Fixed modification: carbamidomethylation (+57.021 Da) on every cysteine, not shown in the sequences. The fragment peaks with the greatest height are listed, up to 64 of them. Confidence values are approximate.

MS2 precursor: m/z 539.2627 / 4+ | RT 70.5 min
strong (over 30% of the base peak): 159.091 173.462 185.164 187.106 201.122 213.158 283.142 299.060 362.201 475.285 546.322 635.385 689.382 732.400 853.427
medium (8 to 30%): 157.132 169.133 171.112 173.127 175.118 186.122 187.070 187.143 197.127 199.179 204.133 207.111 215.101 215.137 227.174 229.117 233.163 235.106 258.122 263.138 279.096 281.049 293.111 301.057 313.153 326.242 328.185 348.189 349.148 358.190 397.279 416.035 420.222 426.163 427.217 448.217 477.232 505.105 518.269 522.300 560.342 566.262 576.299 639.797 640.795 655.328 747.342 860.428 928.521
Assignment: YANVLDSLFYDPTHSFHK
Assignment confidence: 90%
Modifications: none; Precursor mass error: -0.1 ppm; Matched intensity: 15%; Bond coverage: 8 of 17; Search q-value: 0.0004; Observed mass: 2153.022 Da; Order not fixed by the main ion series: Y1-A2, L5-L8, Y10-D11, P12-T13, S15-K18
Annotated peaks: 853.427 y7; 448.217 b4; 427.217 y7++; 235.106 b2; 349.148 b3; 207.111 a2; 420.222 a4; 566.262 y9++; 518.269 y4; 655.328 y5; 639.797 y10++
Further peaks fit a co-eluting peptide: IVLAYEPVWAIGTGK [z=3] - 204.133 y2; 213.158 b2; 326.242 b3; 362.201 y4; 397.279 b4; 475.285 y5; 546.322 y6; 560.342 b5; 689.382 b6; 732.400 y7; 928.521 y9

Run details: Experimental condition: organism: mouse gut microbiome with Escherichia coli spike-in; material: feces peptides spiked with E. coli peptides; treatment: 13C-labeled E. coli peptide spike-in; dose: 50 atom% 13C. Protein digestion was performed with trypsin. Tandem mass spectra were obtained on Orbitrap Fusion by means of HCD fragmentation.